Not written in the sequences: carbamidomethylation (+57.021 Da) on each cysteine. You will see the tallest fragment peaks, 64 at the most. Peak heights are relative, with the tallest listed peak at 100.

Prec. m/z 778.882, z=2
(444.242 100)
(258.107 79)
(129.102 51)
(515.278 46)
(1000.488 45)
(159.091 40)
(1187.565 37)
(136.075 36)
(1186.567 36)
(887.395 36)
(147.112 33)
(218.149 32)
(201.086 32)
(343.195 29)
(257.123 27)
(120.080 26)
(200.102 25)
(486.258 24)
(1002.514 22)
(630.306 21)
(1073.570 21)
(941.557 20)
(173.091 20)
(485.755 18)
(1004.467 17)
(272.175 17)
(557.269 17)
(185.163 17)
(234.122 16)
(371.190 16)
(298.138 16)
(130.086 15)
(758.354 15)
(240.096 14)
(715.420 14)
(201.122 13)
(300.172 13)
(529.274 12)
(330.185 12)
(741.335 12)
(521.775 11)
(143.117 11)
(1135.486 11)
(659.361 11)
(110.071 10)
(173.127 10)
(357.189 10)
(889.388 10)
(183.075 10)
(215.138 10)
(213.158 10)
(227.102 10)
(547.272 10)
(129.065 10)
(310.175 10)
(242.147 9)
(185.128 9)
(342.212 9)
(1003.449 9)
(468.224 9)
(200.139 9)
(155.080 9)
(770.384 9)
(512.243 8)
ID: AQ(deam)GLWLEQDAPEAK
Match confidence: 0.98
PTMs: deamidation on Q2; Calculated monoisotopic mass: 1555.7518 Da; Intensity explained: 57%
Peak labels: 147.112 y_1 | 218.149 y_2 | 444.242 y_4 | 515.278 y_5 | 630.306 y_6 | 1000.488 y_9 | 1186.567 y_10 | 201.086 b_2 | 258.107 b_3 | 371.190 b_4 | 557.269 b_5 | 129.102 y_1-18 | 130.086 y_1-17 | 200.139 y_2-18 | 201.122 y_2-17 | 741.335 y_7-17 | 183.075 b_2-18 | 240.096 b_3-18 | 173.091 a_2 | 343.195 a_4 | 529.274 a_5 | 227.102 internal PE | 298.138 internal APE | 357.189 internal GLW | 159.091 imm. W | 1187.565 y_10 iso1

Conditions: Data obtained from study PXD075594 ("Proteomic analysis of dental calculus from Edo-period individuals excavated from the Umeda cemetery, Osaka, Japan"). Digestion was done with trypsin. Setup: Q Exactive Plus, HCD.